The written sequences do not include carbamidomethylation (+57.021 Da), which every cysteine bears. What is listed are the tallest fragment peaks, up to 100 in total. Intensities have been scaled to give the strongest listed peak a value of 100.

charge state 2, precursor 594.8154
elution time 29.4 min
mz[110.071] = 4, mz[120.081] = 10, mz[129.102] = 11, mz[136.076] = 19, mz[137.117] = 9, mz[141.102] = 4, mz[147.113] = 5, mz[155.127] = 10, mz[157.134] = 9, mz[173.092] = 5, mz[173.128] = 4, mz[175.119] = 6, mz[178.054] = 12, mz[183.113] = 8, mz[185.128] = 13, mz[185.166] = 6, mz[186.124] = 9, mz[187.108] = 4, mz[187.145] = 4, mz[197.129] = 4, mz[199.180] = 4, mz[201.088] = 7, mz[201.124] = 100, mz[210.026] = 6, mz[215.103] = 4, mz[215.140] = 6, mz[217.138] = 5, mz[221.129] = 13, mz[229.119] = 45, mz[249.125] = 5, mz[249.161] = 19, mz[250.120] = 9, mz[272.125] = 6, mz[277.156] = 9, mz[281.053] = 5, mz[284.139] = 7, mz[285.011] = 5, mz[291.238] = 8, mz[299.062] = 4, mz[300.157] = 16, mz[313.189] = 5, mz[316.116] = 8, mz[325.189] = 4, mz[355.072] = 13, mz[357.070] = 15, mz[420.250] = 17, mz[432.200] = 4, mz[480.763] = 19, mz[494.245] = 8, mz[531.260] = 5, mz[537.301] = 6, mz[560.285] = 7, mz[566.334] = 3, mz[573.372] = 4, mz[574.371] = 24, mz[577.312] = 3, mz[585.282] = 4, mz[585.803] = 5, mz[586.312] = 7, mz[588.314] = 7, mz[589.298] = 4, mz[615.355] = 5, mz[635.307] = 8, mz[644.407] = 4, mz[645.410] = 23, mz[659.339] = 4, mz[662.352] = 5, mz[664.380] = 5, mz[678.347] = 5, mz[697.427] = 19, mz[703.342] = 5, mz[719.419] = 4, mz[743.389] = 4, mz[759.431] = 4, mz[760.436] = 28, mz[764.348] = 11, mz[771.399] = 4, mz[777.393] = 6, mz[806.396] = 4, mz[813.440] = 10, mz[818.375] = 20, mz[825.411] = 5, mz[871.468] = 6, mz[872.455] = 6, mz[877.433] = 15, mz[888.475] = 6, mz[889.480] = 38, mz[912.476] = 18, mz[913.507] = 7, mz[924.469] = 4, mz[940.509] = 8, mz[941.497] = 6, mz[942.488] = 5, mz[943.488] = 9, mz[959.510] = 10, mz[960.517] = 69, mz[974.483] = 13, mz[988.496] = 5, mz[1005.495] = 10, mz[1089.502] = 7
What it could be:
- DLAEDAPWK(+8)K(+8), probability 0.99
Chemical formula: C41[13C]12H81N9[15N]4O17 | Precursor mass error: +0.4 ppm | Intensity explained: 47% | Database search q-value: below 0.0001 | Precursor neutral mass: 1187.616 Da | Stretches of unproven order: P7-W8
What each peak is:
ion	m/z
y1-H2O	137.117
y1	155.127
LA-CO internal	157.134
AE-CO internal	173.092
LA internal	185.128
AE internal	201.088
a2	201.124
b2	229.119
PW internal	284.139
y2	291.238
b3	300.157
AED internal	316.116
PWK(+8) internal	420.250
y8²⁺	480.763
y9²⁺	537.301
y4	574.371
y5	645.410
y6	760.436
y7-H2O	871.468
y7-NH3	872.455
y7	889.480
y8-NH3	943.488
y8	960.517

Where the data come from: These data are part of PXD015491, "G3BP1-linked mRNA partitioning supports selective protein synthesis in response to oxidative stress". The sample was obtained from Homo sapiens. Enzyme: trypsin. Precursors were fragmented using HCD; instrument: Orbitrap Fusion Lumos.